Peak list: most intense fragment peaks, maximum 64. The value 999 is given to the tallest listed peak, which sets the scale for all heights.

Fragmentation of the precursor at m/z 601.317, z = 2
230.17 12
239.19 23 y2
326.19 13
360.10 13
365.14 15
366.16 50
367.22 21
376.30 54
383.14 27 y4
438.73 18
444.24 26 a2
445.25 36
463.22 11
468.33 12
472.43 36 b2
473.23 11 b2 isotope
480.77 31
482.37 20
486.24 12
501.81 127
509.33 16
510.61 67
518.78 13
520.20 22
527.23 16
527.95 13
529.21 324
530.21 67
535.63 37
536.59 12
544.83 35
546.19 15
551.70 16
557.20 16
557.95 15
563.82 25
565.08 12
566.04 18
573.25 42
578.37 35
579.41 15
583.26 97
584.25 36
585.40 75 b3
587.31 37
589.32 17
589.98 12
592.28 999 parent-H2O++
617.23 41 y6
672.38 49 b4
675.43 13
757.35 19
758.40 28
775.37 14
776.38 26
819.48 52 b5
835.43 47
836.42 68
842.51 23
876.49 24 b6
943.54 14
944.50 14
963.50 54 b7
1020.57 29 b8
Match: [+229.1629]-EIISFGSGY
Reliability: high
PTMs: a TMT 6/10/11-plex tag on the N-terminus
Monoisotopic mass: 1200.6229 Da
Intensity explained: 45%
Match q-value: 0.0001
Source protein: Phosphoenolpyruvate carboxykinase, cytosolic [GTP] (Pck1, P07379)
Residues: 227-235
Organism: Rattus norvegicus
Precursor neutral mass: 1200.619 Da
Cleavage: one end was not made by the enzyme
Order not shown by the fragments: E1-I2

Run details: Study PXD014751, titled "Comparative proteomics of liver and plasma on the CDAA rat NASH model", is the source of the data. Material from Rattus norvegicus was analysed. The sample: strain: Han Wistar (RjHan:WI); time: 12 weeks on diet; diet: CDAA and CSAA animals mixed in one TMT plex. Digestion protease: trypsin. Mass spectrometer Orbitrap Fusion Lumos, fragmentation CID. The fragment scans are low resolution (about ±0.5 m/z).